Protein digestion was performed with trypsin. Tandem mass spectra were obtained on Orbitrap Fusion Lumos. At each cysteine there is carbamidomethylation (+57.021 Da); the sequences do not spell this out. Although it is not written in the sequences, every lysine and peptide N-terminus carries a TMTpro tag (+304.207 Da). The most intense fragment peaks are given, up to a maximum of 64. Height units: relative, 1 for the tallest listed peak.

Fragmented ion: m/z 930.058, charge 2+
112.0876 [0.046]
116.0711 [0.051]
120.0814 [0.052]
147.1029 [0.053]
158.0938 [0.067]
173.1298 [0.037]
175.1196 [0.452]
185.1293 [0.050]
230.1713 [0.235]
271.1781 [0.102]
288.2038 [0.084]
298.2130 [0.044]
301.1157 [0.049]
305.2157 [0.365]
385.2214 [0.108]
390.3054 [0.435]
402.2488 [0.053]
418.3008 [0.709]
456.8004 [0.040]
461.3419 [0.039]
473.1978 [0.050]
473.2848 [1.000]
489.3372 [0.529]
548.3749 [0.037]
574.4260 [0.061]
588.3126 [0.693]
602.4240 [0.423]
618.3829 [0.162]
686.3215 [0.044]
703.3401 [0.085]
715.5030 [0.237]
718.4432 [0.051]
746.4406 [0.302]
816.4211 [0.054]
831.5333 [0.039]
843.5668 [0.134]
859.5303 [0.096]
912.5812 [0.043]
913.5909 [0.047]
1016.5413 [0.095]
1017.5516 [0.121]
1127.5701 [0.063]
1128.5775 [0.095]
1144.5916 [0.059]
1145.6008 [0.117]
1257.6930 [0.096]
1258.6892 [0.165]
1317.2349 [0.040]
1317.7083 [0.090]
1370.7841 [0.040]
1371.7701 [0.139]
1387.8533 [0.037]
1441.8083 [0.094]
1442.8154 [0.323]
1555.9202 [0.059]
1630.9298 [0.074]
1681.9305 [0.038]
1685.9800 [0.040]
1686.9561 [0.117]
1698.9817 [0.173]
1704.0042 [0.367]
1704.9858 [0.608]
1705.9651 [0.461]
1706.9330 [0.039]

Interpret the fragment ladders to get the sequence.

The precursor sits at m/z 930.058 with charge 2+, so the neutral mass is 1858.101 Da.

From the C-terminus, the y series, with water plus one proton (19.018) as its origin:
y1 175.1196: +156.1018 = R
y2 288.2038: +113.0842 = L/I
y3 402.2488: +114.0450 = N
y4 473.2848: +71.0360 = A
y5 588.3126: +115.0278 = D
y6 703.3401: +115.0275 = D
y7 816.4211: +113.0810 = L/I
y9 1016.5413: +200.1202 = a gap that fits L/I + S, or T + V (order open)
y10 1144.5916: +128.0503 = Q
y11 1257.6930: +113.1014 = L/I
y13 1441.8083: +184.1153 = a gap that fits A + L/I (order open)
Subtracting the last y ion from MH+: 417.30 = L/I with the terminal +304.21

b-ion series, N-terminus onward, starting at 1.007 (a proton):
b1 418.3008: +417.2935 = L/I with the terminal +304.21
b2 489.3372: +71.0364 = A
b3 602.4240: +113.0868 = L/I
b4 715.5030: +113.0790 = L/I
b5 843.5668: +128.0638 = Q

These singly charged ions give only part of the sequence: LALLQ[200.1202]LDDANLR. Each L may be isoleucine.

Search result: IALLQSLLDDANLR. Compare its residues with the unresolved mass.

Gap 200.1202 -> SL (200.116)
Total: 1858.085 Da calculated, 1858.101 Da from the precursor.

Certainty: very high
Matched peaks:
473.2848	y4
418.3008	b1
588.3126	y5
489.3372	b2
175.1196	y1
390.3054	a1
602.4240	b3
305.2157	tag ion
715.5030	b4
843.5668	b5
385.2214	y3-NH3
271.1781	y2-NH3
1257.6930	y11
1016.5413	y9
1441.8083	y13
703.3401	y6
288.2038	y2
158.0938	y1-NH3
1127.5701	y10-NH3
574.4260	a3
1144.5916	y10
816.4211	y7
402.2488	y3
185.1293	internal AL
301.1157	internal DAN
913.5909	b6-H2O isotope
112.0876	imm(R-NH3)
298.2130	internal ALL
912.5812	b6-H2O
461.3419	a2